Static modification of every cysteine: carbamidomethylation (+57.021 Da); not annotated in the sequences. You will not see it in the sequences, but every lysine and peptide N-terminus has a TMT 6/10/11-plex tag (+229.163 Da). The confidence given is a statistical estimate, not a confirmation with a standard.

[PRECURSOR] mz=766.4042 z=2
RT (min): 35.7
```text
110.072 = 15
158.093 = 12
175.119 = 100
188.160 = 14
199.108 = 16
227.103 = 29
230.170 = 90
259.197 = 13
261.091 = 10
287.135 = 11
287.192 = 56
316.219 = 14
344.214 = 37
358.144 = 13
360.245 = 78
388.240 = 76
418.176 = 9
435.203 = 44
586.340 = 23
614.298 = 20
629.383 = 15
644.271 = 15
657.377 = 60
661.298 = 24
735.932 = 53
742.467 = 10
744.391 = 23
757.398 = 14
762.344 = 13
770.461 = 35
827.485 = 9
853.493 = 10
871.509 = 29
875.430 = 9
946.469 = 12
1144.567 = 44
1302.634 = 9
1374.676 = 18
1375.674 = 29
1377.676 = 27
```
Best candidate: GTPTAITPEMER (99%)
PTMs: only the fixed ones
Formula: C62[13C]4H111N16[15N]O22S
Theoretical neutral mass: 1530.7915 Da
Intensity explained: 76%
Bonds covered: 8 of 11
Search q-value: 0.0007
From protein: Nebulin (Neb, A0A571BF58)
Neutral mass: 1530.794 Da
Stretches of unproven order: P3-T4, P8-E9, M10-E11
Fragment matches: 158.093: y1-NH3, 175.119: y1, 199.108: internal-TP, 227.103: internal-PE, 230.170: intact tag, 259.197: a1, 261.091: internal-EM, 287.135: y2-NH3, 287.192: b1, 358.144: internal-PEM, 360.245: a2, 388.240: b2, 418.176: y3-NH3, 435.203: y3, 586.340: b4, 629.383: a5, 644.271: y5-NH3, 657.377: b5, 661.298: y5, 742.467: a6, 757.398: precursor-H2O^2, 762.344: y6, 770.461: b6, 853.493: b7-H2O, 871.509: b7, 875.430: y7, 946.469: y8, 1144.567: y10

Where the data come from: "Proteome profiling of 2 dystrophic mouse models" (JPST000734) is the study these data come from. Sample from Mus musculus. Recorded for this sample: strain: C57BL/6 background; material: tibialis anterior muscle; health: mixed: healthy and Duchenne muscular dystrophy models; time: 16 weeks of age; multiplexed genotypes: wild type, mdx, mdx52 (3 mice each); fraction: IEF fraction 55. The digest was prepared with trypsin. For these measurements the instrument was Q Exactive and fragmentation was done by HCD.